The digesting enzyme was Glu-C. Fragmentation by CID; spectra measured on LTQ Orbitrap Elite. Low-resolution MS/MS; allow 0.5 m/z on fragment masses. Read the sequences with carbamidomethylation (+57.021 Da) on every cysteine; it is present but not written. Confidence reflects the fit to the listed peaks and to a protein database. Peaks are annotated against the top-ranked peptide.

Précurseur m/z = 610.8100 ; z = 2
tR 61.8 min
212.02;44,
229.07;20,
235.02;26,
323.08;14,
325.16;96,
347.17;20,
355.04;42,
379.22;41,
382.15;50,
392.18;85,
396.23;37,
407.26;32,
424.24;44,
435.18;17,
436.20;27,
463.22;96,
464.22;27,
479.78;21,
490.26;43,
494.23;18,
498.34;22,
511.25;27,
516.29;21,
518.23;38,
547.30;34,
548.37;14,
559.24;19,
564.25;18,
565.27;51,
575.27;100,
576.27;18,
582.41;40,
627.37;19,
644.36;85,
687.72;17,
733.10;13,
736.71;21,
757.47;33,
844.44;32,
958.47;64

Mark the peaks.
y_5 516.29; y_6 +Q 644.36; y_7 +I 757.47; y_7++ 379.22; y_8 +S 844.44; y_9 +N 958.47; y_9++ 479.78; y_5-H2O 498.34; y_6-NH3 627.37; b_5-H2O 559.24; a_2 235.02; a_4 436.20

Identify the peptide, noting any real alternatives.
MMNSIQQAVAK, confident, 99%

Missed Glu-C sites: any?
No site was missed.

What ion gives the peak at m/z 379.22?
Peak at m/z 379.22, assigned y_7++: the last 7 residues (IQQAVAK), charge 2+.

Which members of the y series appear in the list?
y5, y6, y7, y8 and y9.

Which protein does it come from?
26S proteasome regulatory subunit rpn501 (rpn501, P0CU17), residues 433 to 443.